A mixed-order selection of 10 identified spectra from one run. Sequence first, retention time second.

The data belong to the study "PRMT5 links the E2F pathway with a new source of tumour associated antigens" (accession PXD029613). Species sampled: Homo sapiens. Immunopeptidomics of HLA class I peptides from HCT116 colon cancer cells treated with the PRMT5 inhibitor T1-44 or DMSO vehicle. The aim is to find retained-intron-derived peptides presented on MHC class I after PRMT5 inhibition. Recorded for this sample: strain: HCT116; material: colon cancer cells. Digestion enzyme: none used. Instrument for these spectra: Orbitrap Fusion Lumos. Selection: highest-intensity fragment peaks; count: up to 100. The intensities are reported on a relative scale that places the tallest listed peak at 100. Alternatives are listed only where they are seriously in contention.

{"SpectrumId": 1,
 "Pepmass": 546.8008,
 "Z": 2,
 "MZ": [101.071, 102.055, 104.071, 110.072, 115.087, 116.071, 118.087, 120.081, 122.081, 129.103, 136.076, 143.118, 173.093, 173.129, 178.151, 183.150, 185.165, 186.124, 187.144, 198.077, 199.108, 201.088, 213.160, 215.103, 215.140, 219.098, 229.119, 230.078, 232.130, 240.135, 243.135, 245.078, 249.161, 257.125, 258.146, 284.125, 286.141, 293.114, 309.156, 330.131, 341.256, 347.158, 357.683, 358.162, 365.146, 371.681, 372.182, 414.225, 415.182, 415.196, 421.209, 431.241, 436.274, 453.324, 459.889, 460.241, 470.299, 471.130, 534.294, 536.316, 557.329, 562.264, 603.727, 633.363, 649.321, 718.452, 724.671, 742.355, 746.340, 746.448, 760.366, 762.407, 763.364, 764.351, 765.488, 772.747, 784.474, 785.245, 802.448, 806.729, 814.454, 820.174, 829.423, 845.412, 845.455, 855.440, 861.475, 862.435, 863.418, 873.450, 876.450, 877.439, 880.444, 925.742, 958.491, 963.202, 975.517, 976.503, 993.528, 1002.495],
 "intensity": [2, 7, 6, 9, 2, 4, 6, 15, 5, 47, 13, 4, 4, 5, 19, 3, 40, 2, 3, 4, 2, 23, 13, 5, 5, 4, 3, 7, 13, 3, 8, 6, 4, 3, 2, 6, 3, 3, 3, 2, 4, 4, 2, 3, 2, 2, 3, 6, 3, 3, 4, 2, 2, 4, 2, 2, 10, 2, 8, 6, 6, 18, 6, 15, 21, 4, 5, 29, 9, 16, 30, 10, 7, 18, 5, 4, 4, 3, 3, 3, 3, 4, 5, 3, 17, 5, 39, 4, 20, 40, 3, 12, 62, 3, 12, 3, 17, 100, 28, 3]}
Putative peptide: VLKEYLDNV [99%]
Peaks accounted for: 102.06 [imm. E] | 118.09 [y1] | 136.08 [imm. Y] | 185.17 [a2] | 213.16 [b2] | 215.10 [y2-NH3] | 229.12 [int(LD)] | 230.08 [int(DN)] | 232.13 [y2] | 240.14 [int(KE-H2O)] | 258.15 [int(KE)] | 293.11 [int(EY)] | 330.13 [y3-NH3] | 341.26 [b3] | 347.16 [y3] | 421.21 [int(KEY)] | 431.24 [b7++] | 460.24 [y4] | 470.30 [b4] | 534.29 [int(LKEY)] | 633.36 [b5] | 718.45 [a6] | 746.45 [b6] | 861.48 [b7] | 862.44 [y7-H2O] | 863.42 [y7-NH3] | 880.44 [y7] | 958.49 [b8-NH3] | 975.52 [b8] | 976.50 [y8-NH3] | 993.53 [y8]
Retention time: 56.7 min

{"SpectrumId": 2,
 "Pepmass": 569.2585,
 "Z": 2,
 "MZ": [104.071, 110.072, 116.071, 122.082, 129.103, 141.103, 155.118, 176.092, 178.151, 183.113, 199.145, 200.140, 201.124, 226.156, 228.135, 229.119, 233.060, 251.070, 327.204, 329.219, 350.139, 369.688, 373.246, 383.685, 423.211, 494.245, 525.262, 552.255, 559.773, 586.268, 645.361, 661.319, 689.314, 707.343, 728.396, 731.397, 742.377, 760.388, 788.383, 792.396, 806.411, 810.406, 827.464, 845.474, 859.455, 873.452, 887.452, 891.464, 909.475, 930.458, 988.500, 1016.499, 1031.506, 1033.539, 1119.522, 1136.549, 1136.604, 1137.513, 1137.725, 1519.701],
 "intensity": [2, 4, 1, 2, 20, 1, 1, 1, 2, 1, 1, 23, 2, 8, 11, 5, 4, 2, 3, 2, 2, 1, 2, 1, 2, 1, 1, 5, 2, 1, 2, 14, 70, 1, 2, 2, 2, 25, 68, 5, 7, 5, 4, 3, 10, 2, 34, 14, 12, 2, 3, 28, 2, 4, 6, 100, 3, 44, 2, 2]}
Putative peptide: REHEHVVEC [99%]
Peaks accounted for: 110.07 [imm. H] | 233.06 [y2-H2O] | 251.07 [y2] | 350.14 [y3] | 423.21 [b3] | 552.26 [b4] | 586.27 [y5] | 661.32 [a5] | 689.31 [b5] | 760.39 [a6] | 788.38 [b6] | 859.46 [a7] | 887.45 [b7] | 988.50 [a8] | 1016.50 [b8] | 1137.51 [prec]
Retention time: 25.5 min

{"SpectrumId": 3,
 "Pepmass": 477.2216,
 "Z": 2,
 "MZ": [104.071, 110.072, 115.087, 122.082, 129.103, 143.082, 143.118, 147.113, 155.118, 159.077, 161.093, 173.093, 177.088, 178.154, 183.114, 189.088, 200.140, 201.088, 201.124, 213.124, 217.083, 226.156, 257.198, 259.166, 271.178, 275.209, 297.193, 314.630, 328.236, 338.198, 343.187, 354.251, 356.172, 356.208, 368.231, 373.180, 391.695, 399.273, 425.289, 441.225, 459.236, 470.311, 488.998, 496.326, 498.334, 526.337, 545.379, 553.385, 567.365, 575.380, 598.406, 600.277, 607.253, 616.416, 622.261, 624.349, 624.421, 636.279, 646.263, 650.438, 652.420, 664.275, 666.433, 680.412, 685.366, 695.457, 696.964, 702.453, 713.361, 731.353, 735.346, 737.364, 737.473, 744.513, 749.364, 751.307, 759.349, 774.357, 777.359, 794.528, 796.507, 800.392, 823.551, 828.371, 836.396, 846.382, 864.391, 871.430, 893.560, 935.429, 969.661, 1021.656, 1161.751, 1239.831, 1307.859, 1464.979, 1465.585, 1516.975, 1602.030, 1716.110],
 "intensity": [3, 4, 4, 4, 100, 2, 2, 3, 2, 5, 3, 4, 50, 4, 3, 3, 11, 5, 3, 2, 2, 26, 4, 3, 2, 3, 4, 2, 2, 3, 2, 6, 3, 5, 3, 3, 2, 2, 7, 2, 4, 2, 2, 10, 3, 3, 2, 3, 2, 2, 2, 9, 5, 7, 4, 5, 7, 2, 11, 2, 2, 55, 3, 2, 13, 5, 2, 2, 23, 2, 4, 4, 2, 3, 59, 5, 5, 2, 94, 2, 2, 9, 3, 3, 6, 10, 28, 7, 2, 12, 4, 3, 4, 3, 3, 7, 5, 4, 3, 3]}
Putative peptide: SERM[Oxidation]SGLSA [99%]
Peaks accounted for: 159.08 [y2-H2O] | 177.09 [y2] | 189.09 [a2] | 217.08 [b2] | 600.28 [b6-CH4SO] | 607.25 [b5] | 636.28 [a6] | 646.26 [b6-H2O] | 664.28 [b6] | 713.36 [b7-CH4SO] | 737.36 [y7] | 749.36 [a7] | 759.35 [b7-H2O] | 777.36 [b7] | 800.39 [b8-CH4SO] | 836.40 [a8] | 846.38 [b8-H2O] | 864.39 [b8]
Retention time: 27.7 min

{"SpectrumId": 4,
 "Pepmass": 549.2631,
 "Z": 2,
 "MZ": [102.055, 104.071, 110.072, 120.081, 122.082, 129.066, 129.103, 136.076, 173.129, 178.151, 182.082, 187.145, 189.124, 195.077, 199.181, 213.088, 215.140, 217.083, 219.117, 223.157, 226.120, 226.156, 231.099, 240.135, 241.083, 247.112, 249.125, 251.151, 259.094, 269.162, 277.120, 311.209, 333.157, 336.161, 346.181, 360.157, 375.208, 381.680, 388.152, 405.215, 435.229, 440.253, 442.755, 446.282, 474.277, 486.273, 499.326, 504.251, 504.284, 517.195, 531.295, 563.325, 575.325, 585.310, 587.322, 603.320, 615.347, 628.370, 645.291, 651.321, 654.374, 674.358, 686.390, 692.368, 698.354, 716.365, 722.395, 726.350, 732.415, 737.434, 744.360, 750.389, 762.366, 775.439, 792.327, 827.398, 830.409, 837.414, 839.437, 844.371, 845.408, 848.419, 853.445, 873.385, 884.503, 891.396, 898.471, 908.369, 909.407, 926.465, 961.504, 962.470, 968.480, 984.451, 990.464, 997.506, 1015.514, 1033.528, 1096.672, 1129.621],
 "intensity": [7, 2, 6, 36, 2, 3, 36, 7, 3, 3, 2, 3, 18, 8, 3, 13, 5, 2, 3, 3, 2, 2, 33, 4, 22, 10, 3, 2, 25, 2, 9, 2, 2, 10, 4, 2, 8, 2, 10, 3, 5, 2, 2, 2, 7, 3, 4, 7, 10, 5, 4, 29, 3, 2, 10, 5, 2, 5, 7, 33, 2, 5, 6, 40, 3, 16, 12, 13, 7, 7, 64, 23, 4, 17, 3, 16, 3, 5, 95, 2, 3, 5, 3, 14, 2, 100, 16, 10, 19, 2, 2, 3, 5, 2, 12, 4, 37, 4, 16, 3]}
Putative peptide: EEFEKVM[Oxidation]VA [99%]
Peaks accounted for: 102.06 [a1] | 120.08 [imm. F] | 189.12 [y2] | 219.12 [int(VM[Oxidation]-CO)] | 231.10 [a2] | 241.08 [b2-H2O] | 247.11 [int(VM[Oxidation])] | 249.13 [int(EF-CO)] | 259.09 [b2] | 277.12 [int(EF)] | 336.16 [y3] | 346.18 [int(VM[Oxidation]V)] | 375.21 [int(KVM[Oxidation])] | 388.15 [b3-H2O] | 405.22 [int(FEK)] | 435.23 [y4] | 474.28 [int(KVM[Oxidation]V)] | 499.33 [y5-CH4SO] | 504.25 [int(EKVM[Oxidation])] | 504.28 [int(FEKV)] | 517.20 [b4-H2O] | 563.33 [y5] | 628.37 [y6-CH4SO] | 645.29 [b5-H2O] | 674.36 [y6-H2O] | 692.37 [y6] | 744.36 [b6-H2O] | 762.37 [b6] | 775.44 [y7-CH4SO] | 839.44 [y7] | 845.41 [b7-CH4SO] | 891.40 [b7-H2O] | 909.41 [b7] | 968.48 [y8] | 990.46 [b8-H2O]
Retention time: 47.3 min

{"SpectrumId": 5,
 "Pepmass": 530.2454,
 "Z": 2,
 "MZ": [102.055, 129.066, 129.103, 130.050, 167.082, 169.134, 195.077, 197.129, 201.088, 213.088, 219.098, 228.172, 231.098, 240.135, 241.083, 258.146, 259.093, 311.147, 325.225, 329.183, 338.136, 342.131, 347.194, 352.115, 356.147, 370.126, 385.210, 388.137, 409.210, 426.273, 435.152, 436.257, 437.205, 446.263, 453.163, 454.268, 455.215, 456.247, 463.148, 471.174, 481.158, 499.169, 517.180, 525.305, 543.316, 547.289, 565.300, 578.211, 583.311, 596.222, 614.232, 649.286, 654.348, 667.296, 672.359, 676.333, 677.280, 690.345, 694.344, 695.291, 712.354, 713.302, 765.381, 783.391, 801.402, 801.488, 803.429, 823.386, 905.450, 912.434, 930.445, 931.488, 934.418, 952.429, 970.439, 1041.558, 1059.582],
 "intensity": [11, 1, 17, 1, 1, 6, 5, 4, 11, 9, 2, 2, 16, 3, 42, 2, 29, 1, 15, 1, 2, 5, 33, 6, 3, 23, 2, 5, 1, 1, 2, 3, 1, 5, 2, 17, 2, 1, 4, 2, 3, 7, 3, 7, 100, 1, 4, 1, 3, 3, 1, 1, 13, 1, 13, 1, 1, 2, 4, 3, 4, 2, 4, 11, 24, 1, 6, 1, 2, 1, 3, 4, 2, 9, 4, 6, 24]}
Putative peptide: EEEEPVKEA [99%]
Peaks accounted for: 102.06 [a1] | 169.13 [int(PV-CO)] | 197.13 [int(PV)] | 201.09 [y2-H2O] | 219.10 [y2] | 228.17 [int(VK)] | 231.10 [a2] | 240.14 [int(KE-H2O)] | 241.08 [b2-H2O] | 258.15 [int(KE)] | 259.09 [b2] | 325.23 [int(PVK)] | 329.18 [y3-H2O] | 338.14 [int(EEP-H2O)] | 347.19 [y3] | 356.15 [int(EEP)] | 370.13 [b3-H2O] | 388.14 [b3] | 446.26 [y4] | 454.27 [int(EPVK)] | 455.22 [int(EEPV)] | 499.17 [b4-H2O] | 517.18 [b4] | 525.31 [y5-H2O] | 543.32 [y5] | 596.22 [b5-H2O] | 614.23 [b5] | 654.35 [y6-H2O] | 672.36 [y6] | 695.29 [b6-H2O] | 713.30 [b6] | 783.39 [y7-H2O] | 801.40 [y7] | 823.39 [b7-H2O] | 912.43 [y8-H2O] | 930.45 [y8] | 952.43 [b8-H2O] | 970.44 [b8]
Retention time: 30.3 min

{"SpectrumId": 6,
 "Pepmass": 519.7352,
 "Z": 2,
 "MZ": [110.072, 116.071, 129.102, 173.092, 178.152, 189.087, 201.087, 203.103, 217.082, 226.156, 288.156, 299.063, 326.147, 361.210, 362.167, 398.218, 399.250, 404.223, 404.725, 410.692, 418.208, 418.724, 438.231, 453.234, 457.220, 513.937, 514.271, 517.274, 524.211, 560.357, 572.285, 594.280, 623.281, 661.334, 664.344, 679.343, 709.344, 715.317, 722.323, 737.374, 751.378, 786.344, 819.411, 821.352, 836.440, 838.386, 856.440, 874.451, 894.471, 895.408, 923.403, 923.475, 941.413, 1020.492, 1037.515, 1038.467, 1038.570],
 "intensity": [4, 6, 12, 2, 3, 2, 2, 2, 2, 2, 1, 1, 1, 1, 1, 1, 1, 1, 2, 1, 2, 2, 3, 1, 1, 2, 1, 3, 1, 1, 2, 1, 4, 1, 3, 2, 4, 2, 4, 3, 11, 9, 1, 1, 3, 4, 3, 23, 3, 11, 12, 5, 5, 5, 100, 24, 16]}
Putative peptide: AEEHGVYHP [99%]
Peaks accounted for: 110.07 [imm. H] | 116.07 [y1] | 173.09 [a2] | 201.09 [b2] | 410.69 [y7-H2O++] | 524.21 [b5] | 572.29 [y5] | 623.28 [b6] | 709.34 [y6] | 786.34 [b7] | 838.39 [y7] | 895.41 [a8] | 923.40 [b8] | 1038.47 [prec]
Retention time: 28.2 min

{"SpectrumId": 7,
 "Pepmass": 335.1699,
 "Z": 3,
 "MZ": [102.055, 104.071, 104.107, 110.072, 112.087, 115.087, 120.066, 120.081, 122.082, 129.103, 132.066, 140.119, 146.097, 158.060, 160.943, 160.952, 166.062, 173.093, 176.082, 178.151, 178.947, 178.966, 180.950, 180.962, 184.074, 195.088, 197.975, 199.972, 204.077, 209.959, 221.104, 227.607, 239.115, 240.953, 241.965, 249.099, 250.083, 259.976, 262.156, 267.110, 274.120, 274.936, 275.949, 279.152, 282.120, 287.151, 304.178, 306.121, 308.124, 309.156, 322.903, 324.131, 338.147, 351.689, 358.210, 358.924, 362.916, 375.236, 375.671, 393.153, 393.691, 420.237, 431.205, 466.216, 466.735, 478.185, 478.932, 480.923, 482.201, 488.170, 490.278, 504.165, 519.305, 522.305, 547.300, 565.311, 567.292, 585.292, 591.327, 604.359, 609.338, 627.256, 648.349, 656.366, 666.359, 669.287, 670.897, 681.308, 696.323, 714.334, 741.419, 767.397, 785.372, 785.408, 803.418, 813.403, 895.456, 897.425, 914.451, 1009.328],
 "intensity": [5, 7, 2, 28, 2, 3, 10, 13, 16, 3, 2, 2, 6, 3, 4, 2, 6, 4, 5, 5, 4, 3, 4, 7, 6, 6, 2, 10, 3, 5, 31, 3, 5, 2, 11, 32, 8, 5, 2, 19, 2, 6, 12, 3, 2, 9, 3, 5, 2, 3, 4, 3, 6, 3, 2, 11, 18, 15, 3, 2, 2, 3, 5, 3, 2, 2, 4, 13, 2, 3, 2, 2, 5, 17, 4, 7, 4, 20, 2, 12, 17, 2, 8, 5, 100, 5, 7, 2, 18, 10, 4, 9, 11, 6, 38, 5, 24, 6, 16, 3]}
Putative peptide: AEHGSFRVT [99%]
Peaks accounted for: 102.06 [y1-H2O] | 110.07 [imm. H] | 112.09 [imm. R-NH3] | 120.07 [y1] | 120.08 [imm. F] | 173.09 [a2] | 282.12 [int(HGS)] | 306.12 [int(EHG-H2O)] | 324.13 [int(EHG)] | 338.15 [b3] | 358.21 [y3-NH3] | 375.24 [y3] | 466.74 [y8++] | 482.20 [b5] | 490.28 [int(SFRV)] | 522.31 [y4] | 591.33 [y5-H2O] | 609.34 [y5] | 648.35 [y6-H2O] | 666.36 [y6] | 785.37 [b7] | 785.41 [y7-H2O] | 803.42 [y7] | 914.45 [y8-H2O]
Retention time: 29.9 min

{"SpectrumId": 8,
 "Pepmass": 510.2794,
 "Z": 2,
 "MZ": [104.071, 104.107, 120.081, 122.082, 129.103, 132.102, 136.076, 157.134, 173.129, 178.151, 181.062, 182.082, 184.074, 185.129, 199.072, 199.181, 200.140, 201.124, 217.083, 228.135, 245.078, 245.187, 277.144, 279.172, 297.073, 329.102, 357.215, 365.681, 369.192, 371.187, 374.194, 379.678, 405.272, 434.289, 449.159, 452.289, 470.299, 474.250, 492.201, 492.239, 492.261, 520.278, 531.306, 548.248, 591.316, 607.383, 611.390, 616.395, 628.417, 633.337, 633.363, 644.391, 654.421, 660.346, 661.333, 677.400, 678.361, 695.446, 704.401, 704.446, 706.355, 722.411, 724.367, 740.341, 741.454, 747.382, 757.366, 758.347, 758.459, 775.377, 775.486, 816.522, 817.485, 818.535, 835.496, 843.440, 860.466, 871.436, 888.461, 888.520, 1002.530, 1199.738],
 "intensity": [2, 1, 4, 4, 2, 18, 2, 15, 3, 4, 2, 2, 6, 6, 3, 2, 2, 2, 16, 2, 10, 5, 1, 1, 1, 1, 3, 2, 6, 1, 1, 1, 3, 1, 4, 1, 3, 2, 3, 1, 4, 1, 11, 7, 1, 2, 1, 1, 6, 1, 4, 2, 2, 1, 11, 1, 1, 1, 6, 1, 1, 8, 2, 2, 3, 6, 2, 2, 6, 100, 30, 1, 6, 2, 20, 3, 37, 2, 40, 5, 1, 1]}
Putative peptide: DEFRINIL [99%]
Peaks accounted for: 120.08 [imm. F] | 132.10 [y1] | 200.14 [int(IN-CO)] | 217.08 [a2] | 228.14 [int(IN)] | 245.08 [b2] | 245.19 [y2] | 379.68 [b6-NH3++] | 531.31 [int(FRIN)] | 548.25 [b4] | 611.39 [y5-NH3] | 628.42 [y5] | 633.34 [a5] | 661.33 [b5] | 747.38 [a6] | 757.37 [b6-H2O] | 758.35 [b6-NH3] | 758.46 [y6-NH3] | 775.38 [b6] | 775.49 [y6] | 860.47 [a7] | 871.44 [b7-NH3] | 888.46 [b7]
Probable second peptide in the scan: ALLDKLYAL (2+, m/z 510.31): 185.13 [b2] | 607.38 [y5] | 654.42 [b6] | 722.41 [y6] | 817.49 [b7] | 835.50 [y7] | 888.52 [b8]
Retention time: 80.0 min

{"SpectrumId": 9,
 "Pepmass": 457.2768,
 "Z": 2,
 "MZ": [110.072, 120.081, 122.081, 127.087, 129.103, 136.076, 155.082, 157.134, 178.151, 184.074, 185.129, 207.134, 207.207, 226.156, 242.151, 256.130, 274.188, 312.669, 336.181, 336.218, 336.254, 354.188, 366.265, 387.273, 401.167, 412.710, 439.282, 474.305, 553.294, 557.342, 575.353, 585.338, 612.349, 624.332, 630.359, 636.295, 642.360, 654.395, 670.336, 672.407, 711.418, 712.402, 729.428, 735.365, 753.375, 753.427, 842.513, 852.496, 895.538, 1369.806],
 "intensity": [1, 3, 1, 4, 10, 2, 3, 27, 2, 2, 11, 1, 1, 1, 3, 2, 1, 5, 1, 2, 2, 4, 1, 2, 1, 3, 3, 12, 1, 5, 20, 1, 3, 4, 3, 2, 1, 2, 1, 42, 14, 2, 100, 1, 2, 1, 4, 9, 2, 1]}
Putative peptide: ALGPTSLRV [99%]
Peaks accounted for: 127.09 [int(GP-CO)] | 155.08 [int(GP)] | 157.13 [a2] | 185.13 [b2] | 242.15 [b3] | 256.13 [int(GPT)] | 274.19 [y2] | 387.27 [y3] | 474.31 [y4] | 557.34 [y5-H2O] | 575.35 [y5] | 654.40 [y6-H2O] | 672.41 [y6] | 711.42 [y7-H2O] | 712.40 [y7-NH3] | 729.43 [y7] | 842.51 [y8]
Retention time: 53.0 min

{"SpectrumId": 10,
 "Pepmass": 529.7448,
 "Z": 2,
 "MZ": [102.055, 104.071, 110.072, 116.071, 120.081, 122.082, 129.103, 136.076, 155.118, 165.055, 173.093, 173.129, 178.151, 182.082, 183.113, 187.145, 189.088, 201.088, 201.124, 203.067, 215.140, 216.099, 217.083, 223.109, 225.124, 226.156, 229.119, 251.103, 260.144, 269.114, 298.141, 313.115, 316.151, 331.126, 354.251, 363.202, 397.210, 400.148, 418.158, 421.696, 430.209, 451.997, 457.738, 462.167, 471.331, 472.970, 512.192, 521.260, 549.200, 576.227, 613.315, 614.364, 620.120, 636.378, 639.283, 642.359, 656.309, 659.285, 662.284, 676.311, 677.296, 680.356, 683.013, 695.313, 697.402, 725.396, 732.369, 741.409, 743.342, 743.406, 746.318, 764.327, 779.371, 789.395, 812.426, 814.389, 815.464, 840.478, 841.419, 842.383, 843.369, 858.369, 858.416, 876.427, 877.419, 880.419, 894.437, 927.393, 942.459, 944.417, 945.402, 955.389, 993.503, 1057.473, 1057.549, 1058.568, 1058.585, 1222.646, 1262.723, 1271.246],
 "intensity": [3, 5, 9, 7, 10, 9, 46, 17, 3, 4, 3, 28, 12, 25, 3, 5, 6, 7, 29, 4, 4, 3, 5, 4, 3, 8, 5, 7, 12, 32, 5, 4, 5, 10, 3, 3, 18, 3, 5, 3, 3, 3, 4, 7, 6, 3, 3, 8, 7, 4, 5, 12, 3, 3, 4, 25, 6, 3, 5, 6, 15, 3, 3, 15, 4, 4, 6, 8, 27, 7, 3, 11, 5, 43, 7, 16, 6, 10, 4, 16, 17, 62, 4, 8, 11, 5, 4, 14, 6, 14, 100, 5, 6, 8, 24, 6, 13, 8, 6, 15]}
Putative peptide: LSDSQMKSY [99%]
Peaks accounted for: 136.08 [imm. Y] | 173.13 [a2] | 182.08 [y1] | 183.11 [b2-H2O] | 201.12 [b2] | 251.10 [y2-H2O] | 269.11 [y2] | 298.14 [b3-H2O] | 313.12 [int(DSQ-H2O)] | 316.15 [b3] | 331.13 [int(DSQ)] | 397.21 [y3] | 418.16 [int(SDSQ)] | 462.17 [int(DSQM)] | 639.28 [y5-NH3] | 656.31 [y5] | 662.28 [b6] | 743.34 [y6] | 858.37 [y7] | 877.42 [b8] | 927.39 [y8-H2O] | 945.40 [y8]
Retention time: 37.0 min